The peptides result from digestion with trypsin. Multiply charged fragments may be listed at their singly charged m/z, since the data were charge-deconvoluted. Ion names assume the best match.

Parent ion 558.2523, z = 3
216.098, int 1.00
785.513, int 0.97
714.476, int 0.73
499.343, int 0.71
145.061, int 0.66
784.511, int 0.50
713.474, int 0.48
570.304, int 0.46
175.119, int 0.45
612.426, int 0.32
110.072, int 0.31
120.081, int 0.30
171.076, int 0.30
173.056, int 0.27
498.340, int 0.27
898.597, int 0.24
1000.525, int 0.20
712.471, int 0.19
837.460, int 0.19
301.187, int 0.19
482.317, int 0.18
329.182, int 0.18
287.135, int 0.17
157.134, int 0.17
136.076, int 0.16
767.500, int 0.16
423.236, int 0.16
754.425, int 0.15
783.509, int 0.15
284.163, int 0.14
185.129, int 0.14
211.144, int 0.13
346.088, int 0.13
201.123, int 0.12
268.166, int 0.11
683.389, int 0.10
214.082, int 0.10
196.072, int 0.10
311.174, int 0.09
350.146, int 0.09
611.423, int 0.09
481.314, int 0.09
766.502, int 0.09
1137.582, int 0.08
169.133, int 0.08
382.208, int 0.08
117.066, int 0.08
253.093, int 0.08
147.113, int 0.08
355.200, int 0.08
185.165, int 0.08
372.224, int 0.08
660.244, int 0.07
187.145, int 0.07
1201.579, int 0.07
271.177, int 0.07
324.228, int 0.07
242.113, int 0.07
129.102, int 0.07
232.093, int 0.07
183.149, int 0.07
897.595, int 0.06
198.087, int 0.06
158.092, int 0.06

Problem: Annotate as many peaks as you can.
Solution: 145.06: a2, 570.30: y4, 175.12: y1, 110.07: immonium H, 120.08: immonium F, 173.06: b2, 1000.53: y8-CH4SO, 837.46: y7-CH4SO, 136.08: immonium Y, 423.24: y3, 754.43: y6, 683.39: y5, 350.15: internal PDH, 1137.58: y9-CH4SO, 660.24: internal PDHYM(ox), 1201.58: y9, 242.11: internal GSP, 232.09: a3, 158.09: y1-NH3

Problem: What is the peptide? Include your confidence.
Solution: DGSPDHYM(ox)ALFTFR, probability 99%

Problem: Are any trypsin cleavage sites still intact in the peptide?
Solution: None present.